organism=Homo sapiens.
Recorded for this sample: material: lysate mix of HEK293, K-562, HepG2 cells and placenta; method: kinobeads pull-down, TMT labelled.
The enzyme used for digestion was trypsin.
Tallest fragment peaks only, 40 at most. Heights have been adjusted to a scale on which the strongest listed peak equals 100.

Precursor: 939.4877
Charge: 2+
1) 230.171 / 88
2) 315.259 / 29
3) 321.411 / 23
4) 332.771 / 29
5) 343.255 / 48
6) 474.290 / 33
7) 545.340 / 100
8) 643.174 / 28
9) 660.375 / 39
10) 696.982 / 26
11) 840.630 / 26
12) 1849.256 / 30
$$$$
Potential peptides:
1) (tmt)-LMMNQLEEDLVSAR, 90%
Chemical formula: C76[13C]4H137N20[15N]O26S2 | Calculated mass: 1876.9590 Da | Mass error: +1.0 ppm | Explained intensity: 68% | Cleavages seen: 4 of 13 | Taxon: Homo sapiens | Neutral mass: 1876.961 Da
Matched peaks: 230.171 tag ion; 315.259 a1; 343.255 b1; 474.290 b2; 545.340 y5; 660.375 y6